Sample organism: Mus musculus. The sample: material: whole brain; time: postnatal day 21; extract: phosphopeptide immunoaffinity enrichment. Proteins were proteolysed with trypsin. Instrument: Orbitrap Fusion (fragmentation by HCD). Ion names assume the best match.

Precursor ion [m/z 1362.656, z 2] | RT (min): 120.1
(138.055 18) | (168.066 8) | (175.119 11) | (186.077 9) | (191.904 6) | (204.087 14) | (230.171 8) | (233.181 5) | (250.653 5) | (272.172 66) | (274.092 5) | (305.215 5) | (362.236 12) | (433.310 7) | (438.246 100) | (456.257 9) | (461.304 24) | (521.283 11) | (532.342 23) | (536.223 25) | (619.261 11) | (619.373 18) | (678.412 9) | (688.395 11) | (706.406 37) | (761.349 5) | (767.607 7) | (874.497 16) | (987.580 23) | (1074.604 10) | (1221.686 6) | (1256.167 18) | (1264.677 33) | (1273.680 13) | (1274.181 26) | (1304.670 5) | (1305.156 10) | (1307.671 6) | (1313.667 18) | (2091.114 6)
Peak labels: 175.12: y(1) | 272.17: y(2) | 536.22: y(4) | 362.24: b(1) | 461.30: b(2) | 532.34: b(3) | 619.37: b(4) | 706.41: b(5) | 874.50: b(7) | 987.58: b(8) | 1074.60: b(9) | 1221.69: b(10) | 438.25: y(4)-H3PO4 | 619.26: y(5)-H3PO4 | 688.40: b(5)-H2O | 2091.11: b(19)-H3PO4 | 433.31: a(2) | 678.41: a(5) | 1313.67: p-H3PO4²⁺ | 305.22: intact tag
First choice: (+304.21)-GVASSPAISFGQQSTATLT(+79.97)PS(+79.97)PR
Confidence in the match: 0.98
PTMs: a TMTpro tag on the N-terminus, phosphorylation on T19 and phosphorylation on S21; Theoretical neutral mass: 2723.2893 Da; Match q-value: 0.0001; Protein match: Roundabout homolog 2 (Robo2, Q7TPD3); Protein's organism: Mus musculus; Neutral mass: 2723.297 Da; Residues whose order the peaks leave open: P6-A7, G11-T19, P20-S21